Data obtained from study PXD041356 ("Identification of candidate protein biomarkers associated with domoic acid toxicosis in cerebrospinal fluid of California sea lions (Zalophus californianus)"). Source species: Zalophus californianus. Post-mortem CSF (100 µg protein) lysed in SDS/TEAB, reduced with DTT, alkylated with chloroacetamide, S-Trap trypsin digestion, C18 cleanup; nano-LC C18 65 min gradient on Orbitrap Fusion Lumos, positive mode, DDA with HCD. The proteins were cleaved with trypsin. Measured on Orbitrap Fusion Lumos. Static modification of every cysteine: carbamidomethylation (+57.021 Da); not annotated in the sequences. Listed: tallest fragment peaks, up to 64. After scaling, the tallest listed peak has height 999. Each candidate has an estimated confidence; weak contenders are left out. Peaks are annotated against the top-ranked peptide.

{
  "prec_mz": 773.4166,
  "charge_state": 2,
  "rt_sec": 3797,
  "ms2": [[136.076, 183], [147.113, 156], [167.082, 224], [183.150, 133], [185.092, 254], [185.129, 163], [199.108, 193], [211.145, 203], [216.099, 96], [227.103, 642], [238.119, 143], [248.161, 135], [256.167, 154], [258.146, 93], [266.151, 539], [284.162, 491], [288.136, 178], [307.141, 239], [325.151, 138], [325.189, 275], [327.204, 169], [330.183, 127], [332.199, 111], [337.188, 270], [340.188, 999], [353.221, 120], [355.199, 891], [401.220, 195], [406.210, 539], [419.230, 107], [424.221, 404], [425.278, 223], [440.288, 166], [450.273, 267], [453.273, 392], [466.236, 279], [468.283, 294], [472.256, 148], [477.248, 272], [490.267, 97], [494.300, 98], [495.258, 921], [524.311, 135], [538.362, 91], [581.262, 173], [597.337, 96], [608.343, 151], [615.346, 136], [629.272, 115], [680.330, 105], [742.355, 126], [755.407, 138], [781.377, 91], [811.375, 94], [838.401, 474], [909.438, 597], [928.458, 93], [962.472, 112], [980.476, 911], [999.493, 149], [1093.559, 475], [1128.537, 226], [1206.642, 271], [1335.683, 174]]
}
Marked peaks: [(147.113, "y1 +K"), (248.161, "y2 +T"), (466.236, "y4 +SM"), (581.262, "y5 +D"), (680.330, "y6 +V"), (781.377, "y7 +T"), (838.401, "y8 +G"), (909.438, "y9 +A"), (980.476, "y10 +A"), (1093.559, "y11 +L"), (1206.642, "y12 +L"), (1335.683, "y13 +E"), (211.145, "b2 +IP"), (340.188, "b3 +E"), (453.273, "b4 +L"), (962.472, "y10-H2O"), (183.150, "a2"), (425.278, "a4"), (256.167, "internal LAA"), (258.146, "internal GTV"), (524.311, "internal PELLA")]
Likeliest peptide: IPELLAAGTVDSMTK
Match probability: 99%
Modified residues: none; Formula: C67H116N16O23S; Precursor mass error: +4.3 ppm; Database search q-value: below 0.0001; From protein: Leukocyte elastase inhibitor (SERPINB1, A0A6J2DRB2); Location: 144-158; Organism: Zalophus californianus; Precursor neutral mass: 1544.819 Da